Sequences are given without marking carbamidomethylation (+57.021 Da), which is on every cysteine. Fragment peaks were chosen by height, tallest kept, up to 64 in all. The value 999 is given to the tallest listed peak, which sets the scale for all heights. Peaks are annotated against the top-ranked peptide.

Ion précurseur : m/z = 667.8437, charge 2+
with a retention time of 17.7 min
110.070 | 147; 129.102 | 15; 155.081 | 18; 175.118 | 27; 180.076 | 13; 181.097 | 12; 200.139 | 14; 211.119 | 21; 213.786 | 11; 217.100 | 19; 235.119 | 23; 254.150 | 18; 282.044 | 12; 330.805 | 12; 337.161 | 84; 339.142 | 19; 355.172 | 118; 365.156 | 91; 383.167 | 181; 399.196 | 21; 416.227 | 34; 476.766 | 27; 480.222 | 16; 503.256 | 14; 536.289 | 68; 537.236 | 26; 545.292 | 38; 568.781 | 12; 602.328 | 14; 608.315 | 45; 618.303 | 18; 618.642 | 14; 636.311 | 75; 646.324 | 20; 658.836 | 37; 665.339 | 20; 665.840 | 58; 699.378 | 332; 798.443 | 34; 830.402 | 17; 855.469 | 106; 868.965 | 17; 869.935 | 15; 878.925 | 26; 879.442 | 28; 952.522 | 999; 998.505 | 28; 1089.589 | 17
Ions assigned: 175.12 = y1 +R; 416.23 = y4 +PGS; 503.26 = y5 +S; 602.33 = y6 +V; 699.38 = y7 +P; 798.44 = y8 +V; 855.47 = y9 +G; 952.52 = y10 +P; 476.77 = y10++; 1089.59 = y11 +H; 545.29 = y11++; 383.17 = b4; 480.22 = b5 +P; 537.24 = b6 +G; 636.31 = b7 +V; 399.20 = y4-NH3; 536.29 = y11-H2O++; 365.16 = b4-H2O; 618.30 = b7-H2O; 998.51 = b11-H2O; 355.17 = a4; 608.32 = a7; 658.84 = p-H2O++; 155.08 = internal PG; 235.12 = internal HP; 254.15 = internal PGV; 110.07 = immonium H
Matches:
#1 SGTHPGVPVSPGSR [secure, 99%]
Chemical formula: C56H91N19O19
Theoretical neutral mass: 1333.6739 Da
Precursor error: -0.8 ppm
Bonds covered: 9 of 13
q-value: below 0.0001
Source protein: MIF4G domain-containing protein (TGME49_254940, S8GIF7)
Precursor neutral mass: 1333.673 Da

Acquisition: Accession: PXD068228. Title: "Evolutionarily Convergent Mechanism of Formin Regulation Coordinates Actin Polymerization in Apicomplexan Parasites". The sample is from Toxoplasma gondii ME49. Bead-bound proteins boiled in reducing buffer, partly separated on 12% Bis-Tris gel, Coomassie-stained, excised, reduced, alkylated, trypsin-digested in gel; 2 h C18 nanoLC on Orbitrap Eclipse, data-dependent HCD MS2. Sample details: strain: ME49; extract: in-gel tryptic digest. The digest was prepared with trypsin. The instrument in this experiment was Orbitrap Eclipse.